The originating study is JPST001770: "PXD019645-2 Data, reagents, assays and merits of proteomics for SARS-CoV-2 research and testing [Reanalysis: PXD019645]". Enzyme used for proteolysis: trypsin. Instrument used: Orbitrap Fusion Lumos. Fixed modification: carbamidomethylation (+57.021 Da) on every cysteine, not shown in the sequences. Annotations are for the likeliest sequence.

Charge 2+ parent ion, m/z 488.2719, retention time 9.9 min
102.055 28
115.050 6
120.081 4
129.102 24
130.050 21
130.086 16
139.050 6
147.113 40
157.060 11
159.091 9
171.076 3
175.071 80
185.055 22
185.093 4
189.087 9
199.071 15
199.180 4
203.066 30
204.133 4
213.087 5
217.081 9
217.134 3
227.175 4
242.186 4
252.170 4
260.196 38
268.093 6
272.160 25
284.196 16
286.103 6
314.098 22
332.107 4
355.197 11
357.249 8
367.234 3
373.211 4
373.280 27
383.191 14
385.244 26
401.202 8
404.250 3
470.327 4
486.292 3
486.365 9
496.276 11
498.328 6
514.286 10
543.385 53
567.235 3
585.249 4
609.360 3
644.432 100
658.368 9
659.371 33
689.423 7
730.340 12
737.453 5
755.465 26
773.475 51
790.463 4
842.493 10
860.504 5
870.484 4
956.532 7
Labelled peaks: {"147.113": "y1", "260.196": "y2", "373.280": "y3", "486.365": "y4", "543.385": "y5", "644.432": "y6", "773.475": "y7", "860.504": "y8", "203.066": "b2", "332.107": "b3", "129.102": "y1-H2O", "130.086": "y1-NH3", "242.186": "y2-H2O", "755.465": "y7-H2O", "842.493": "y8-H2O", "185.055": "b2-H2O", "314.098": "b3-H2O", "585.249": "b6-H2O", "175.071": "a2", "189.087": "internal SE-CO", "199.071": "internal SE-H2O", "199.180": "internal LL-CO", "217.081": "internal SE", "227.175": "internal LL", "272.160": "internal TGL", "284.196": "internal GLL", "385.244": "internal TGLL", "401.202": "internal ETGL", "102.055": "immonium E"}
ID: DSETGLLIK 0.99
Mods: none; Precursor mass error: +0.8 ppm; Bond coverage: 8 of 8; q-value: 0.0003; Stretches of unproven order: none